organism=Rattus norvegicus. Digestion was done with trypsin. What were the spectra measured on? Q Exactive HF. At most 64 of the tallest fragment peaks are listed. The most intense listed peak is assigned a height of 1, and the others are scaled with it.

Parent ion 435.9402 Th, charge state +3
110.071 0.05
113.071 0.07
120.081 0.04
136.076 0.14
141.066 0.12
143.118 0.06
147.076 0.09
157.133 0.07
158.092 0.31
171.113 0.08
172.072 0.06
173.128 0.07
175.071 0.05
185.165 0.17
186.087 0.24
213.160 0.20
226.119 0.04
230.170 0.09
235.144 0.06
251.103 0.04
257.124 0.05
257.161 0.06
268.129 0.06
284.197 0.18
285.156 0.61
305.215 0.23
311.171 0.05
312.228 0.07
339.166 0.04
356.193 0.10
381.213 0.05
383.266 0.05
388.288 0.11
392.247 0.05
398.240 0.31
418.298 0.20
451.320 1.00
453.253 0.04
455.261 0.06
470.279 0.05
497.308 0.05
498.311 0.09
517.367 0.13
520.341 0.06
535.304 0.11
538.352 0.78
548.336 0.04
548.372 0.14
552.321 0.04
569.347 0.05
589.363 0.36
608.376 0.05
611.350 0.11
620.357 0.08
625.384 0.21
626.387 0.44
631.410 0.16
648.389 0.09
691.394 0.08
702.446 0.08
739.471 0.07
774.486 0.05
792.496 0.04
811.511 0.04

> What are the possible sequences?
1. NAVIVALSSK[+304.2071], probability 99%

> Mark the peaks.
143.118 is internal AV-CO; 147.076 is internal SS-CO; 158.092 is a2; 171.113 is internal AV; 175.071 is internal SS; 185.165 is internal VI-CO; 186.087 is b2; 213.160 is internal VI; 257.161 is a3; 268.129 is b3-NH3; 284.197 is internal AVI; 285.156 is b3; 305.215 is cleaved tag; 312.228 is internal VIV; 381.213 is b4-NH3; 383.266 is internal AVIV; 398.240 is b4; 451.320 is y1; 497.308 is b5; 520.341 is y2-H2O; 538.352 is y2; 625.384 is y3